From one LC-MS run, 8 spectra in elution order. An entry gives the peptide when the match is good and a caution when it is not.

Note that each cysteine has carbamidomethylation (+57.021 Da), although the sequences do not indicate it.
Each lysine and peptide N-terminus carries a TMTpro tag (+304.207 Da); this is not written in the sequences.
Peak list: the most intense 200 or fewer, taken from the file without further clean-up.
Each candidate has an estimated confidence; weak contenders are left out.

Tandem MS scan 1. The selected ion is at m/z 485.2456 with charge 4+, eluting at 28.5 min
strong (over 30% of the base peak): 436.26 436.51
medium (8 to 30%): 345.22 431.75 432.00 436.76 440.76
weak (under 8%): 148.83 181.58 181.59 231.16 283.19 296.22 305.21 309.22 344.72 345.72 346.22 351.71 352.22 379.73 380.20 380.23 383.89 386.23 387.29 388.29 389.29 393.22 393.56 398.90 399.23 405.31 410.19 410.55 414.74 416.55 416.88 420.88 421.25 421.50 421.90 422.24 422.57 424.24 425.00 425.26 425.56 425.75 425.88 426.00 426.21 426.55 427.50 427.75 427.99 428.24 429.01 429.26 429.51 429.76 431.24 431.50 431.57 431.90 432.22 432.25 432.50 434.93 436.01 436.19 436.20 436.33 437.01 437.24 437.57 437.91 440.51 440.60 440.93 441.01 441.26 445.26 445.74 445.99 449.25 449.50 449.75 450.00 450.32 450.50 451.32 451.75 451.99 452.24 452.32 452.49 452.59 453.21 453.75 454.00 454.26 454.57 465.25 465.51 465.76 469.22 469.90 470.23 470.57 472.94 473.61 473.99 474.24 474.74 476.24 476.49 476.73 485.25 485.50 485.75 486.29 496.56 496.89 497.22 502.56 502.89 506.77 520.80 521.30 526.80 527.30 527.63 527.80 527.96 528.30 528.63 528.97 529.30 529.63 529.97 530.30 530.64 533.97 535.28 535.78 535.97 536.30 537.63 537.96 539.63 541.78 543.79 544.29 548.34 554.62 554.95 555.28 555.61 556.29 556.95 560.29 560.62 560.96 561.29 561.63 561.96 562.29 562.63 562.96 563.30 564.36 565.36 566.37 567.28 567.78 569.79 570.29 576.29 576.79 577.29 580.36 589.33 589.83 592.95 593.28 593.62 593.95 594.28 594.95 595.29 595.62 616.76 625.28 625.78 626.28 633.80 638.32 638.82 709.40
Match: RIDS[Phospho]RGS[Phospho]HNK (0.90)
Modified residues: phosphorylation on S4 and phosphorylation on S7
Formula: C62[13C]14H132N22[15N]4O28P2
Calculated mass: 1936.9531 Da
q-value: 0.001
Taxon: Plasmodium falciparum
Stretches of unproven order: I2-D3
Peak labels: y1 at 451.32, y2 at 565.36, y2 2+ at 283.19, y3 2+ at 351.71, y6 2+ at 541.78, y7 2+ at 625.28, b1 2+ at 231.16, b3 2+ at 345.22, b5 2+ at 506.77, b6 2+ at 535.28, b9 3+ at 496.56, y2-NH3 at 548.34, y4-H3PO4 2+ at 386.23, y5-H3PO4 2+ at 414.74, y7-H3PO4 2+ at 576.29, y7-NH3 2+ at 616.76, y8-H3PO4 2+ at 633.80, b4-H3PO4 2+ at 379.73, b7-H3PO4 2+ at 569.79, b8-H3PO4 2+ at 638.32, p 4+ at 485.25, tag ion at 305.21, b3 2+ isotope at 345.72, b3 2+ 2nd isotope at 346.22, y3 2+ isotope at 352.22, b4-H3PO4 2+ isotope at 380.23, p 4+ isotope at 485.50, p 4+ 2nd isotope at 485.75, b9 3+ isotope at 496.89, b9 3+ 2nd isotope at 497.22, b6 2+ isotope at 535.78, y2 isotope at 566.37, b7-H3PO4 2+ isotope at 570.29, y7-H3PO4 2+ isotope at 576.79, y7-H3PO4 2+ 2nd isotope at 577.29, y7 2+ isotope at 625.78, y7 2+ 2nd isotope at 626.28, b8-H3PO4 2+ isotope at 638.82

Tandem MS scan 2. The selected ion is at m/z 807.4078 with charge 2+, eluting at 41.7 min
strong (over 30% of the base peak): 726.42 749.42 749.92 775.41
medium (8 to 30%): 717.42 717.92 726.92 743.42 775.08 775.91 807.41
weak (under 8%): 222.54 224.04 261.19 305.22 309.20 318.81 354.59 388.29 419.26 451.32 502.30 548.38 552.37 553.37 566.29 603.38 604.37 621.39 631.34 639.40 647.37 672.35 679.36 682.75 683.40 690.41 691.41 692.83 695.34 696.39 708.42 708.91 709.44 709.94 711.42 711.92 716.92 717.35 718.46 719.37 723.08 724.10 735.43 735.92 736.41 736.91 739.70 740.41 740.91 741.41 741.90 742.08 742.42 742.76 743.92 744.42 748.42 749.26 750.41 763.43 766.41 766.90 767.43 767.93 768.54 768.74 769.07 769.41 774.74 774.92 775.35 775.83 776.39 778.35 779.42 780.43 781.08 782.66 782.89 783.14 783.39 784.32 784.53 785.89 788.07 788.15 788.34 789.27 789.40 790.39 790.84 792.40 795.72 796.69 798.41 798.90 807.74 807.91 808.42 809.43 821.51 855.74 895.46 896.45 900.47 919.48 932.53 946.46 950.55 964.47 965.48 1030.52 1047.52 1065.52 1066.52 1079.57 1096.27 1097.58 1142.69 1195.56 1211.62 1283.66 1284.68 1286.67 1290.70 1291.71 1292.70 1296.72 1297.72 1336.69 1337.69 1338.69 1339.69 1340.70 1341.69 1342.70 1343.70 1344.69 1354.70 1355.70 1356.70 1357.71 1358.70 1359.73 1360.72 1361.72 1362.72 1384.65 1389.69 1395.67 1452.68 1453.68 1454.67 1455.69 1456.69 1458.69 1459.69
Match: NM[Oxidation]EISS[Phospho]TK (0.85); or other (0.15)
Modified residues: oxidation on M2 and phosphorylation on S6
Formula: C52[13C]14H115N12[15N]4O25PS
Calculated mass: 1612.8029 Da
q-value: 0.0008
Taxon: Plasmodium falciparum
Stretches of unproven order: I4-S5
Peak labels: y1 at 451.32, y2 at 552.37, y3 at 719.37, y5 at 919.48, y7 at 1195.56, b1 at 419.26, b2 at 566.29, b3 at 695.34, b5 at 895.46, y3-H3PO4 at 621.39, y4-H3PO4 at 708.42, y5-H3PO4 at 821.51, y6-H3PO4 at 950.55, y6-H2O at 1030.52, y7-H3PO4 at 1097.58, b2-CH4SO at 502.30, b3-CH4SO at 631.34, b4-CH4SO at 744.42, b6-H3PO4 at 964.47, b7-H3PO4 at 1065.52, p-CH4SO 2+ at 775.41, p-H2O 2+ at 798.41, p 2+ at 807.41, tag ion at 305.22, y2 isotope at 553.37, p-CH4SO 2+ isotope at 775.91, p-H2O 2+ isotope at 798.90, p 2+ isotope at 807.91, b5 isotope at 896.45, b6-H3PO4 isotope at 965.48, b7-H3PO4 isotope at 1066.52

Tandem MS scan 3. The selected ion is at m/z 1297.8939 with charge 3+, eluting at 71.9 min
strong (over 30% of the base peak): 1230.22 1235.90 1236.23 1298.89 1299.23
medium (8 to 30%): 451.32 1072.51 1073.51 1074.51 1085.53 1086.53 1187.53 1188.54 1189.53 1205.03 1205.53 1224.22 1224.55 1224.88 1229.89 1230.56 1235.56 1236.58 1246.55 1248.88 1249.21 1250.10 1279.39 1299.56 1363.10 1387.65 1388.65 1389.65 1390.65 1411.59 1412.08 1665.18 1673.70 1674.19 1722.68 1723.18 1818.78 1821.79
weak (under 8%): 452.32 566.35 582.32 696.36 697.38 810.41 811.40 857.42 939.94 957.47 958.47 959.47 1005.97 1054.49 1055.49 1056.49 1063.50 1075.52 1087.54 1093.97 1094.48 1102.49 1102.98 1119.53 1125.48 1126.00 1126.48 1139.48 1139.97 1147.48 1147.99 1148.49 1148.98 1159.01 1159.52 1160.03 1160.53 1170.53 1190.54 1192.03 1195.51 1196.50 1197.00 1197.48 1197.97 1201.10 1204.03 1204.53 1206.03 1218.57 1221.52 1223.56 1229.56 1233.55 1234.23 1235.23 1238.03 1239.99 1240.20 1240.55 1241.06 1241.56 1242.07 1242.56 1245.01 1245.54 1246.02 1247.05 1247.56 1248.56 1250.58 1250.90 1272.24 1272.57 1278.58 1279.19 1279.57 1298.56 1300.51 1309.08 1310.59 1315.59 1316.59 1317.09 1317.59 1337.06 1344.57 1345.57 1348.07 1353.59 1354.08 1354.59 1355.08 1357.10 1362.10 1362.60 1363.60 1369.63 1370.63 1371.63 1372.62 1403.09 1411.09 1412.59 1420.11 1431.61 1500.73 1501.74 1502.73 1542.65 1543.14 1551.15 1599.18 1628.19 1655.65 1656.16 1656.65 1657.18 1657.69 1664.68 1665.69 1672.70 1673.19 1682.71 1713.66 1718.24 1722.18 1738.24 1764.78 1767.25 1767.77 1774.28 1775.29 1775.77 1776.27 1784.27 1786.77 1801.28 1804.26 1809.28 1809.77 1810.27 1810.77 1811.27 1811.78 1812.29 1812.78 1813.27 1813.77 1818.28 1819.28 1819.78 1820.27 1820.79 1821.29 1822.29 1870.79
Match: GGYNNFQCS[Phospho]NENNNEQHITVDNTCMDK (0.99)
Modified residues: phosphorylation on S9
Formula: C143[13C]14H242N43[15N]4O60PS3
Calculated mass: 3890.6581 Da
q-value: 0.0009
Taxon: Plasmodium falciparum
Stretches of unproven order: G1-Y3, C8-E11, N12-H17, T19-V20
Peak labels: y1 at 451.32, y2 at 566.35, y3 at 697.38, y4 at 857.42, y5 at 958.47, y6 at 1072.51, y7 at 1187.53, y9 at 1387.65, y10 at 1500.73, b3 at 582.32, b4 at 696.36, b5 at 810.41, b6 at 957.47, b7 at 1085.53, b11 at 1655.65, y6-H2O at 1054.49, y9-H2O at 1369.63, y9-NH3 at 1370.63, b17-H3PO4 2+ at 1147.48, b18-H3PO4 2+ at 1204.03, y1 isotope at 452.32, b5 isotope at 811.40, y5 isotope at 959.47, y6 isotope at 1073.51, y6 2nd isotope at 1074.51, y6 3rd isotope at 1075.52, b7 isotope at 1086.53, b7 2nd isotope at 1087.54, y7 isotope at 1188.54, y7 2nd isotope at 1189.53, y7 3rd isotope at 1190.54, b18-H3PO4 2+ isotope at 1204.53, b18-H3PO4 2+ 2nd isotope at 1205.03, b18-H3PO4 2+ 3rd isotope at 1205.53, y9-NH3 isotope at 1371.63, y9 isotope at 1388.65, y9 2nd isotope at 1389.65, y9 3rd isotope at 1390.65, y10 isotope at 1501.74, y10 2nd isotope at 1502.73, b11 isotope at 1656.65

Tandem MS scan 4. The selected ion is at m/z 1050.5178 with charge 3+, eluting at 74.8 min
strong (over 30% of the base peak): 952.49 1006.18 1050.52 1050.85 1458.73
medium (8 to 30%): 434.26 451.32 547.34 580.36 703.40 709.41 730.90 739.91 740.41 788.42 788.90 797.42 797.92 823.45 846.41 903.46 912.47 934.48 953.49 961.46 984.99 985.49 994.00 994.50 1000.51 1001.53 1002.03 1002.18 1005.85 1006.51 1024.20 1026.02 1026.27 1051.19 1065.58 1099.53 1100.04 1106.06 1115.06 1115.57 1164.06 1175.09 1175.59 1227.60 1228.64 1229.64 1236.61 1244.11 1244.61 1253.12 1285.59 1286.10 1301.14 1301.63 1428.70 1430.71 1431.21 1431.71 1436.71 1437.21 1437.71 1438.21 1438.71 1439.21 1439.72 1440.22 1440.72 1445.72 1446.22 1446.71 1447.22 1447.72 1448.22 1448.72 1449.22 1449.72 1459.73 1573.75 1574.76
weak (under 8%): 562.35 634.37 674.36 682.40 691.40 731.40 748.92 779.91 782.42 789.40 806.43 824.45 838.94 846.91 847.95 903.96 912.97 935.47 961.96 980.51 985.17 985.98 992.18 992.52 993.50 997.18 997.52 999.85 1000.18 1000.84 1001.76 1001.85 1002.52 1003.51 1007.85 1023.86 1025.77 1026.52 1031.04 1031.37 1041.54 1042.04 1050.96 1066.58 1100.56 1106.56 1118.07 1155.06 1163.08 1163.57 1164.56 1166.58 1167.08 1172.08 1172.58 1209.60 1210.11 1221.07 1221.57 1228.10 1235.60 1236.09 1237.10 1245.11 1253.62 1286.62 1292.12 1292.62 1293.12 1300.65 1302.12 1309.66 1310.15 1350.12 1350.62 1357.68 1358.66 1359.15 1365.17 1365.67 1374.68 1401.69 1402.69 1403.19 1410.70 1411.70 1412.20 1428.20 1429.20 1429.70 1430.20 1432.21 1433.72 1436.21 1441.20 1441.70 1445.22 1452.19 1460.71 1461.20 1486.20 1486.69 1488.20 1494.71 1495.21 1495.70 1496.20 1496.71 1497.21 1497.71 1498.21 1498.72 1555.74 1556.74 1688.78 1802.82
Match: EISS[Phospho]NKNDDTEYIENEEK (0.95)
Modified residues: phosphorylation on S4
Formula: C112[13C]21H213N26[15N]6O52P
Calculated mass: 3148.5271 Da
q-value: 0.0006
Taxon: Plasmodium falciparum
Stretches of unproven order: none
Peak labels: y1 at 451.32, y2 at 580.36, y3 at 709.41, y4 at 823.45, y5 at 952.49, y6 at 1065.58, y7 at 1228.64, y8 at 1357.68, y9 at 1458.73, y10 at 1573.75, y11 at 1688.78, y12 at 1802.82, y13 2+ at 1118.07, y14 2+ at 1175.09, y17 2+ at 1358.66, b1 at 434.26, b2 at 547.34, b3 at 634.37, b6 2+ at 674.36, b8 2+ at 788.90, b9 2+ at 846.41, b11 2+ at 961.46, b13 2+ at 1099.53, b14 2+ at 1164.06, b15 2+ at 1221.07, b16 2+ at 1285.59, b17 2+ at 1350.12, y2-H2O at 562.35, y3-H2O at 691.40, y4-NH3 at 806.43, y5-H2O at 934.48, y5-NH3 at 935.47, y10-H2O at 1555.74, y14-NH3 2+ at 1166.58, y15-H3PO4 2+ at 1209.60, y16-H3PO4 2+ at 1253.12, y17-H3PO4 2+ at 1309.66, b4-H3PO4 at 703.40, b7-H3PO4 2+ at 682.40, b8-H3PO4 2+ at 739.91, b9-H3PO4 2+ at 797.42, b10-H3PO4 2+ at 847.95, b11-H3PO4 2+ at 912.47, b12-H3PO4 2+ at 994.00, b14-H3PO4 2+ at 1115.06, b15-H3PO4 2+ at 1172.08, b16-H3PO4 2+ at 1236.61, b17-H3PO4 2+ at 1301.14, p 3+ at 1050.52, b8-H3PO4 2+ isotope at 740.41, b8 2+ isotope at 789.40, b9-H3PO4 2+ isotope at 797.92, y4 isotope at 824.45, b9 2+ isotope at 846.91, b11-H3PO4 2+ isotope at 912.97, y5 isotope at 953.49, b11 2+ isotope at 961.96, b12-H3PO4 2+ isotope at 994.50, p 3+ isotope at 1050.85, p 3+ 2nd isotope at 1051.19, y6 isotope at 1066.58, b13 2+ isotope at 1100.04, b14-H3PO4 2+ isotope at 1115.57, b14 2+ isotope at 1164.56, y14-NH3 2+ isotope at 1167.08, b15-H3PO4 2+ isotope at 1172.58, y14 2+ isotope at 1175.59, y15-H3PO4 2+ isotope at 1210.11, b15 2+ isotope at 1221.57, y7 isotope at 1229.64, b16-H3PO4 2+ isotope at 1237.10, y16-H3PO4 2+ isotope at 1253.62, b16 2+ isotope at 1286.10, b17-H3PO4 2+ isotope at 1301.63, y17-H3PO4 2+ isotope at 1310.15, b17 2+ isotope at 1350.62, y17 2+ isotope at 1359.15, y9 isotope at 1459.73, y10-H2O isotope at 1556.74, y10 isotope at 1574.76

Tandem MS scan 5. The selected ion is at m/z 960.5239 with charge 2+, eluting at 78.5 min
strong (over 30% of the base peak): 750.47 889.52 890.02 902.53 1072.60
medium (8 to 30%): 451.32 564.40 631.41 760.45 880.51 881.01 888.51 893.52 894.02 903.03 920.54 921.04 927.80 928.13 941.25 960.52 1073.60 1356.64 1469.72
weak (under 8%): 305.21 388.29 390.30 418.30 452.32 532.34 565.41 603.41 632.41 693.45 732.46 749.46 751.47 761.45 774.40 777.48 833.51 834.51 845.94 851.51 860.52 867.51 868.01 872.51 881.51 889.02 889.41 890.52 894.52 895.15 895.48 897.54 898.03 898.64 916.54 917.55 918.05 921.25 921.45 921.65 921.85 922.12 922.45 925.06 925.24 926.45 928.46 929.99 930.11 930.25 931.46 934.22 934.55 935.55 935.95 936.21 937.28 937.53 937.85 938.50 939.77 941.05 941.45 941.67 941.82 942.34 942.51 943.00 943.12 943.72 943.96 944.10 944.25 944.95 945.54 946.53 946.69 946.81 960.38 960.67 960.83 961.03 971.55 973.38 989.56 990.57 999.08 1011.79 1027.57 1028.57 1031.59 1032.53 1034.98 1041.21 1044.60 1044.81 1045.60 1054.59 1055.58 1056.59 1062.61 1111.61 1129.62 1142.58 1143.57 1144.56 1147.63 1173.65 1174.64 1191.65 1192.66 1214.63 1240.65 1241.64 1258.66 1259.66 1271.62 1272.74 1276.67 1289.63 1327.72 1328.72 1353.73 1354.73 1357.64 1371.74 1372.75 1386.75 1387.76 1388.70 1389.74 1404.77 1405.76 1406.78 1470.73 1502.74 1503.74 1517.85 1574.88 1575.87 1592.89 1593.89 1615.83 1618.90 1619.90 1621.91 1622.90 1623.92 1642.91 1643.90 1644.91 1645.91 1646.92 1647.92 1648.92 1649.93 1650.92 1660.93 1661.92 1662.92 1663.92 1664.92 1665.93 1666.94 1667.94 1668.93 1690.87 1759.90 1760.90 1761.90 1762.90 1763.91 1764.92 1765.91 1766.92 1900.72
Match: LNVEQTT[Phospho]GEIK (0.99)
Modified residues: phosphorylation on T7
Formula: C68[13C]14H141N16[15N]4O29P
Calculated mass: 1919.0262 Da
Taxon: Plasmodium falciparum
Stretches of unproven order: none
Peak labels: y1 at 451.32, y2 at 564.40, y3 at 693.45, y4 at 750.47, y6 at 1032.53, y8 at 1289.63, y9 at 1388.70, y10 at 1502.74, b1 at 418.30, b2 at 532.34, b3 at 631.41, b4 at 760.45, b5 at 888.51, b6 at 989.56, b9 at 1356.64, b10 at 1469.72, y4-H2O at 732.46, y5-H3PO4 at 833.51, y6-H3PO4 at 934.55, y7-H3PO4 at 1062.61, y7-H2O at 1142.58, y7-NH3 at 1143.57, y8-H3PO4 at 1191.65, y8-H2O at 1271.62, y10-H3PO4 at 1404.77, b6-H2O at 971.55, b7-H3PO4 at 1072.60, b8-H3PO4 at 1129.62, b9-H3PO4 at 1258.66, b10-H3PO4 at 1371.74, a1 at 390.30, a3 at 603.41, a5 at 860.52, p 2+ at 960.52, tag ion at 305.21, y1 isotope at 452.32, y2 isotope at 565.41, b3 isotope at 632.41, y4 isotope at 751.47, b4 isotope at 761.45, y5-H3PO4 isotope at 834.51, p 2+ isotope at 961.03, b6 isotope at 990.57, b7-H3PO4 isotope at 1073.60, y7-NH3 isotope at 1144.56, y8-H3PO4 isotope at 1192.66, b9-H3PO4 isotope at 1259.66, b9 isotope at 1357.64, b10-H3PO4 isotope at 1372.75, y10-H3PO4 isotope at 1405.76, y10-H3PO4 2nd isotope at 1406.78, b10 isotope at 1470.73, y10 isotope at 1503.74

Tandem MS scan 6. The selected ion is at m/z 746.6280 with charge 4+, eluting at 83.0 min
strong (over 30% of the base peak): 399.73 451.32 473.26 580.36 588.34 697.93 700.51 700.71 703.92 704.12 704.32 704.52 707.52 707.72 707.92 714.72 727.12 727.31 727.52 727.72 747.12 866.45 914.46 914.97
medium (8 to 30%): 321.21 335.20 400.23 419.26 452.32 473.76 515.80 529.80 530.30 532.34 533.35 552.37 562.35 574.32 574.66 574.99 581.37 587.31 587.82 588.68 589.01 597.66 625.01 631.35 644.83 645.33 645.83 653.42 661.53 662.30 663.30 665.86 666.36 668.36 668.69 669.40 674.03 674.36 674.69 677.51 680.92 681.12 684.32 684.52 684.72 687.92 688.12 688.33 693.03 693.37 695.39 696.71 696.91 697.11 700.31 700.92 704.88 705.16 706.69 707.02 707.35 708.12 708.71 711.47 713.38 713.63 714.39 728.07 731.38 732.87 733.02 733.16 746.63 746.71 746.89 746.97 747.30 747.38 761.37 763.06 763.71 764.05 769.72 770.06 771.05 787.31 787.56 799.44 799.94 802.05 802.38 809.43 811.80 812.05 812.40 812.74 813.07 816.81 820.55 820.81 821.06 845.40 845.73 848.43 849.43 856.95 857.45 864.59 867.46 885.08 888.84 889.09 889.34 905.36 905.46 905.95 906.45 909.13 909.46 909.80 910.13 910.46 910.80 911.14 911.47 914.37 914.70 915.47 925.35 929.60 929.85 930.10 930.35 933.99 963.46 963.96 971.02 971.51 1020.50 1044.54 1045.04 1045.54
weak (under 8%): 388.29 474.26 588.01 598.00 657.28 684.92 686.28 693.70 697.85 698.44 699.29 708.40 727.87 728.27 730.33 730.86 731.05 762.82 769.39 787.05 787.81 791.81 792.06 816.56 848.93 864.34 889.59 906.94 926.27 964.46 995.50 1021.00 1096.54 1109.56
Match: NLHEFIDDKST[Phospho]EGNDEK (0.60); or NLHEFIDDKS[Phospho]TEGNDEK (0.35)
The fragments leave the site open.
Taxon: Plasmodium falciparum
Peak labels for the first candidate: y1 at 451.32, y2 at 580.36, y3 at 695.39, y4 at 809.43, y5 at 866.45, y6 at 995.50, y9 2+ at 848.43, y11 2+ at 963.46, b1 at 419.26, b2 at 532.34, b3 at 669.40, b3 2+ at 335.20, b4 2+ at 399.73, b5 2+ at 473.26, b6 2+ at 529.80, b7 2+ at 587.31, b8 2+ at 644.83, b9 3+ at 574.32, b12 3+ at 706.69, b14 3+ at 763.71, b15 3+ at 802.05, y2-H2O at 562.35, y9-H3PO4 2+ at 799.44, y10-H3PO4 2+ at 856.95, y11-H3PO4 2+ at 914.46, y12-H3PO4 2+ at 971.02, y13-H3PO4 2+ at 1044.54, p 4+ at 746.63, b4 2+ isotope at 400.23, y1 isotope at 452.32, b5 2+ isotope at 473.76, b5 2+ 2nd isotope at 474.26, b6 2+ isotope at 530.30, b2 isotope at 533.35, b9 3+ isotope at 574.66, b9 3+ 2nd isotope at 574.99, y2 isotope at 581.37, b7 2+ isotope at 587.82, b8 2+ isotope at 645.33, b8 2+ 2nd isotope at 645.83, b12 3+ isotope at 707.02, b12 3+ 2nd isotope at 707.35, b14 3+ isotope at 764.05, y9-H3PO4 2+ isotope at 799.94, b15 3+ isotope at 802.38, y9 2+ isotope at 848.93, y9 2+ 2nd isotope at 849.43, y10-H3PO4 2+ isotope at 857.45, y5 isotope at 867.46, y11-H3PO4 2+ isotope at 914.97, y11-H3PO4 2+ 2nd isotope at 915.47, y11 2+ isotope at 963.96, y11 2+ 2nd isotope at 964.46, y13-H3PO4 2+ isotope at 1045.04, y13-H3PO4 2+ 2nd isotope at 1045.54

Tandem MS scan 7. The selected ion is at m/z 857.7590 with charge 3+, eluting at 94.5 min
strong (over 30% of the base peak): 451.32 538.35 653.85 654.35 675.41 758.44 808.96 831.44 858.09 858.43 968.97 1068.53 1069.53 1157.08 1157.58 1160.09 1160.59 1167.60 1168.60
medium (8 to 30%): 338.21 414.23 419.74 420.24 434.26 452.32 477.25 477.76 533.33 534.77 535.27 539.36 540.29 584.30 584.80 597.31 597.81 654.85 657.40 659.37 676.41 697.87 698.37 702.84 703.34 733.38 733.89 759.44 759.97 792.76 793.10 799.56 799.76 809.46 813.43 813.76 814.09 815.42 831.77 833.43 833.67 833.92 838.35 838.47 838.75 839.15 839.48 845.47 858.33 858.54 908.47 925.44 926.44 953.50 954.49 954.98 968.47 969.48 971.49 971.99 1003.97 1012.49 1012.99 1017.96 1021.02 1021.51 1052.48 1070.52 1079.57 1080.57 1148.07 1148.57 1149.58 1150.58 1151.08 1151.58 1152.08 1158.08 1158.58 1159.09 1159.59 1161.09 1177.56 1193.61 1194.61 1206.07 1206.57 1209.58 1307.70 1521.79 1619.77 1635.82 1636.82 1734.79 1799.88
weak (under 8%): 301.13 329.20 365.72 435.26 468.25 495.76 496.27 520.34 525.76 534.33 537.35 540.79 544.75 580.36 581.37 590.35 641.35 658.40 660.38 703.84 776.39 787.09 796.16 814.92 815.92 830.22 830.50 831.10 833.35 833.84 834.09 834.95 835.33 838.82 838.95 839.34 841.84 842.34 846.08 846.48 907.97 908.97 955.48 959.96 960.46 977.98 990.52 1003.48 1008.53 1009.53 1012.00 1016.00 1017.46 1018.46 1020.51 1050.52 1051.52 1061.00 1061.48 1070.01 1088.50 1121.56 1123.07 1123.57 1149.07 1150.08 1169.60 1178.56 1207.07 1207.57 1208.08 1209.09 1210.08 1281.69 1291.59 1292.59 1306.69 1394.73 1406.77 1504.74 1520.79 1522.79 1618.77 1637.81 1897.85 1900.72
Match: EVGS[Phospho]VSYANIVDDYHSK (0.99)
Modified residues: phosphorylation on S4
Formula: C98[13C]14H174N23[15N]4O39P
Calculated mass: 2570.2551 Da
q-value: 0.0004
Taxon: Plasmodium falciparum
Stretches of unproven order: V5-S6
Peak labels: y1 at 451.32, y2 at 538.35, y3 at 675.41, y3 2+ at 338.21, y4 at 838.47, y4 2+ at 419.74, y5 at 953.50, y5 2+ at 477.25, y6 at 1068.53, y6 2+ at 534.77, y7 at 1167.60, y7 2+ at 584.30, y9 at 1394.73, y9 2+ at 697.87, y10 2+ at 733.38, y11 2+ at 814.92, y13 2+ at 907.97, b1 at 434.26, b2 at 533.33, b3 at 590.35, b9 at 1291.59, b12 at 1618.77, b15 2+ at 1017.46, y2-H2O at 520.34, y3-H2O at 657.40, y3-H2O 2+ at 329.20, y5-H2O 2+ at 468.25, y6-H2O at 1050.52, y6-H2O 2+ at 525.76, y16-H3PO4 2+ at 1020.51, b4-H3PO4 at 659.37, b5-H3PO4 at 758.44, b6-H3PO4 at 845.47, b6-H2O at 925.44, b7-H3PO4 at 1008.53, b7-H2O at 1088.50, b8-H3PO4 at 1079.57, b9-H3PO4 at 1193.61, b10-H3PO4 at 1306.69, b12-H3PO4 at 1520.79, b13-H3PO4 at 1635.82, b15-H3PO4 2+ at 968.47, int. YH at 301.13, y4 2+ isotope at 420.24, b1 isotope at 435.26, y1 isotope at 452.32, y5 2+ isotope at 477.76, b2 isotope at 534.33, y6 2+ isotope at 535.27, y2 isotope at 539.36, y7 2+ isotope at 584.80, y3-H2O isotope at 658.40, b4-H3PO4 isotope at 660.38, y3 isotope at 676.41, y9 2+ isotope at 698.37, y10 2+ isotope at 733.89, b5-H3PO4 isotope at 759.44, y11 2+ isotope at 815.42, y11 2+ 2nd isotope at 815.92, b6-H3PO4 isotope at 846.48, y13 2+ isotope at 908.47, y13 2+ 2nd isotope at 908.97, b6-H2O isotope at 926.44, b7-H3PO4 isotope at 1009.53, y16-H3PO4 2+ isotope at 1021.02, y6-H2O isotope at 1051.52, y6 isotope at 1069.53, b8-H3PO4 isotope at 1080.57, y7 isotope at 1168.60, y7 2nd isotope at 1169.60, b9-H3PO4 isotope at 1194.61, b9 isotope at 1292.59, b10-H3PO4 isotope at 1307.70, b12-H3PO4 isotope at 1521.79, b12-H3PO4 2nd isotope at 1522.79, b12 isotope at 1619.77, b13-H3PO4 isotope at 1636.82

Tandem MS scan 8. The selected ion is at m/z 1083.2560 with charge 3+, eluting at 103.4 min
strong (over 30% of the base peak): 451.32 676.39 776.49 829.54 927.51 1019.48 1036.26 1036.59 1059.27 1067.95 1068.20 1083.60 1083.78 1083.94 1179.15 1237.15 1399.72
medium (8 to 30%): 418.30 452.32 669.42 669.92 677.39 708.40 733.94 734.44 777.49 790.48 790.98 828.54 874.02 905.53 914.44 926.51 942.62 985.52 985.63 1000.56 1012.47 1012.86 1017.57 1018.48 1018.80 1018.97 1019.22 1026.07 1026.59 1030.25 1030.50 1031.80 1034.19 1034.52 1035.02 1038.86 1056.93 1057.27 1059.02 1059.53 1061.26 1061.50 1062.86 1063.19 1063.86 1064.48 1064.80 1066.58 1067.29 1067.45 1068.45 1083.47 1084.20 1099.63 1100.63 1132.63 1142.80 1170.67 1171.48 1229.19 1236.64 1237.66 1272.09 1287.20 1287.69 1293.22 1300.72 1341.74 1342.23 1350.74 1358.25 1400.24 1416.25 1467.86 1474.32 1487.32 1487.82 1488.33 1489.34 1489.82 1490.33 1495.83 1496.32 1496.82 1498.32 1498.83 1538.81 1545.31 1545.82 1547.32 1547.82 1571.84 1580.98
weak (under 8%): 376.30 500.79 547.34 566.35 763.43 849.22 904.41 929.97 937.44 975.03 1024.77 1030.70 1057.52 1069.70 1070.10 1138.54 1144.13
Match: IEEPNLVAES[Phospho]TTIEKEPIDK (0.55); or IEEPNLVAESTT[Phospho]IEKEPIDK (0.20); or IEEPNLVAEST[Phospho]TIEKEPIDK (0.20)
The fragments leave the site open.
Taxon: Plasmodium falciparum
Peak labels for the first candidate: y1 at 451.32, y2 at 566.35, y4 at 776.49, y5 at 905.53, y6 2+ at 669.42, y7 2+ at 733.94, y8 2+ at 790.48, y11 2+ at 975.03, b1 at 418.30, b2 at 547.34, b3 at 676.39, b6 at 1000.56, b7 at 1099.63, b8 at 1170.67, b16 2+ at 1236.64, y13-H3PO4 2+ at 1026.07, y1 isotope at 452.32, y6 2+ isotope at 669.92, b3 isotope at 677.39, y7 2+ isotope at 734.44, y4 isotope at 777.49, y8 2+ isotope at 790.98, b7 isotope at 1100.63

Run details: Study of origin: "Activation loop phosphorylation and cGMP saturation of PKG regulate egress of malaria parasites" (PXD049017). Organism: Plasmodium falciparum 3D7. Recorded for this sample: strain: 3D7; material: schizonts; treatment: compound 2 for 2 h then washout for 15 min; extract: phosphopeptides (SMOAC TiO2 and Fe-NTA), high pH reversed-phase fraction; tmt mix: PKG-GFP control, pkg T695A and pkg T695E lines (rapamycin treated), 3 biological x 2 technical replicates; fraction: 4. Proteins were proteolysed with trypsin. These are CID spectra acquired on Orbitrap Eclipse.